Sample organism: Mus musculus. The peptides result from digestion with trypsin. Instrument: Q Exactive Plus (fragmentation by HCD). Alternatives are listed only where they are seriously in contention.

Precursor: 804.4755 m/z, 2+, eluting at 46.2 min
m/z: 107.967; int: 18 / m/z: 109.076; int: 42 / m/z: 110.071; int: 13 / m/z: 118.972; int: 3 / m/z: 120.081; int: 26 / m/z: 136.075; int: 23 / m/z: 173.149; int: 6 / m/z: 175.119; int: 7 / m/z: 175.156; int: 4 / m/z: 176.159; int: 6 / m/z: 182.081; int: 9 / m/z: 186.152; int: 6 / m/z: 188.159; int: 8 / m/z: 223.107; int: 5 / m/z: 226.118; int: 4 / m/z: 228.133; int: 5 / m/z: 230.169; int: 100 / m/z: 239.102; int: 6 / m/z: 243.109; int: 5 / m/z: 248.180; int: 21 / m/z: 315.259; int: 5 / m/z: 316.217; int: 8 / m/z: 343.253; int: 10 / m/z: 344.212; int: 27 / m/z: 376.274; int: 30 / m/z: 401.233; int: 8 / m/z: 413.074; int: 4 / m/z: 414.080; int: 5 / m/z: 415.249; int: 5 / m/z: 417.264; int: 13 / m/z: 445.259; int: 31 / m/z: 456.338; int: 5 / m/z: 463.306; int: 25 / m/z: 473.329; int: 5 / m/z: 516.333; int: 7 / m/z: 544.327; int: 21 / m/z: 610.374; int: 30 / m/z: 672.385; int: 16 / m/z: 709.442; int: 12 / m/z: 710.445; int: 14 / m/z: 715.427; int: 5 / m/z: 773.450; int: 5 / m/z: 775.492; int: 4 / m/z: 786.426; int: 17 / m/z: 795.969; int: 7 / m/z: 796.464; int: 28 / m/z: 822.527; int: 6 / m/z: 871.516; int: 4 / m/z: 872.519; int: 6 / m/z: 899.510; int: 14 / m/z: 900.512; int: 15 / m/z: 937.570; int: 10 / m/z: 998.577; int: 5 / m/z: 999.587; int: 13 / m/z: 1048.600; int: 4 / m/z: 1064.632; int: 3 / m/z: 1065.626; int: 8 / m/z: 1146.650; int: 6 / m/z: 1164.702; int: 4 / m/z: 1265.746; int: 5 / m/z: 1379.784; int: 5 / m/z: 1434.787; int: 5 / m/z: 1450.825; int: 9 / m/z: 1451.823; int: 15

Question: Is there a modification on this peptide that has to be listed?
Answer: Yes, the peptide bears a TMT 6/10/11-plex tag on the N-terminus and a TMT 6/10/11-plex tag on K10.

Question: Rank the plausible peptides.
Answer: (+229.16)-NTVQNLVFSK(+229.16)
Est. probability: 99%

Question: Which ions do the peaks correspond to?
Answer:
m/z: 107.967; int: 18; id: ? / m/z: 109.076; int: 42; id: ? / m/z: 110.071; int: 13; id: ? / m/z: 118.972; int: 3; id: ? / m/z: 120.081; int: 26; id: imm(F) / m/z: 136.075; int: 23; id: ? / m/z: 173.149; int: 6; id: ? / m/z: 175.119; int: 7; id: ? / m/z: 175.156; int: 4; id: ? / m/z: 176.159; int: 6; id: ? / m/z: 182.081; int: 9; id: ? / m/z: 186.152; int: 6; id: ? / m/z: 188.159; int: 8; id: ? / m/z: 223.107; int: 5; id: ? / m/z: 226.118; int: 4; id: ? / m/z: 228.133; int: 5; id: ? / m/z: 230.169; int: 100; id: whole tag / m/z: 239.102; int: 6; id: ? / m/z: 243.109; int: 5; id: ? / m/z: 248.180; int: 21; id: ? / m/z: 315.259; int: 5; id: ? / m/z: 316.217; int: 8; id: a(1) / m/z: 343.253; int: 10; id: ? / m/z: 344.212; int: 27; id: b(1) / m/z: 376.274; int: 30; id: y(1) / m/z: 401.233; int: 8; id: ? / m/z: 413.074; int: 4; id: ? / m/z: 414.080; int: 5; id: ? / m/z: 415.249; int: 5; id: ? / m/z: 417.264; int: 13; id: a(2) / m/z: 445.259; int: 31; id: b(2) / m/z: 456.338; int: 5; id: ? / m/z: 463.306; int: 25; id: y(2) / m/z: 473.329; int: 5; id: ? / m/z: 516.333; int: 7; id: a(3) / m/z: 544.327; int: 21; id: b(3) / m/z: 610.374; int: 30; id: y(3) / m/z: 672.385; int: 16; id: b(4) / m/z: 709.442; int: 12; id: y(4) / m/z: 710.445; int: 14; id: ? / m/z: 715.427; int: 5; id: ? / m/z: 773.450; int: 5; id: ? / m/z: 775.492; int: 4; id: ? / m/z: 786.426; int: 17; id: b(5) / m/z: 795.969; int: 7; id: precursor-NH3^2 / m/z: 796.464; int: 28; id: ? / m/z: 822.527; int: 6; id: y(5) / m/z: 871.516; int: 4; id: a(6) / m/z: 872.519; int: 6; id: ? / m/z: 899.510; int: 14; id: b(6) / m/z: 900.512; int: 15; id: b(6) 13C / m/z: 937.570; int: 10; id: ? / m/z: 998.577; int: 5; id: b(7) / m/z: 999.587; int: 13; id: ? / m/z: 1048.600; int: 4; id: ? / m/z: 1064.632; int: 3; id: y(7) / m/z: 1065.626; int: 8; id: ? / m/z: 1146.650; int: 6; id: ? / m/z: 1164.702; int: 4; id: ? / m/z: 1265.746; int: 5; id: ? / m/z: 1379.784; int: 5; id: ? / m/z: 1434.787; int: 5; id: ? / m/z: 1450.825; int: 9; id: ? / m/z: 1451.823; int: 15; id: ?

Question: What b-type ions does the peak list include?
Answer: b1, b2, b3, b4, b5, b6 and b7.

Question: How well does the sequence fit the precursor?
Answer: Calculated m/z: 804.4797; error: -5.2 ppm.